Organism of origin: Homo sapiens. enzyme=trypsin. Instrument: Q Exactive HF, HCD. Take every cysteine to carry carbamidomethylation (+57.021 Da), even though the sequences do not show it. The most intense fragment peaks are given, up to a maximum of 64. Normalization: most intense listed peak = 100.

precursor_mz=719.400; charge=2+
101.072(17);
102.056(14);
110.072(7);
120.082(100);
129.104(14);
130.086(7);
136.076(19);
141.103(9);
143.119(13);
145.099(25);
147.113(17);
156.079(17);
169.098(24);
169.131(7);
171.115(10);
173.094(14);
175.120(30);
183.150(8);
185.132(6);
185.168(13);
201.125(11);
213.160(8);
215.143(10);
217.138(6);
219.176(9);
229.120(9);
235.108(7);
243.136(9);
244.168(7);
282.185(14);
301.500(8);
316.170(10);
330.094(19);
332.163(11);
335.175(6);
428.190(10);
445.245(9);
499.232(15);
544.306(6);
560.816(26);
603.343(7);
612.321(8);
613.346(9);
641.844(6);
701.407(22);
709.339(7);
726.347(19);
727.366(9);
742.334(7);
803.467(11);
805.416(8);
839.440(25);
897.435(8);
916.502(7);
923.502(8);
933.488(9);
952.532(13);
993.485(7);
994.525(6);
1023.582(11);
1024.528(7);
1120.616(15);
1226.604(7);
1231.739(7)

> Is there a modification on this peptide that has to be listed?
No.

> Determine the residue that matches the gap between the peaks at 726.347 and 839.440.
The spacing comes out at 113.093. That corresponds to leucine or isoleucine (L/I), residue mass 113.084.

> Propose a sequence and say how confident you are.
GLFPAILNLASNAH
Chance of being right: 99%

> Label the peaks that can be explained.
120.082 (F immonium); 560.816 (y11 2+); 839.440 (y8); 726.347 (y7); 156.079 (y1); 499.232 (y5); 1120.616 (y11); 282.185 (internal-PAI); 952.532 (y9); 143.119 (a2); 1023.582 (y10); 316.170 (internal-FPA); 428.190 (y4); 171.115 (b2); 612.321 (y6); 709.339 (y7-NH3); 110.072 (H immonium)

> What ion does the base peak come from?
mz=120.082; ion=F immonium; description=the immonium ion of phenylalanine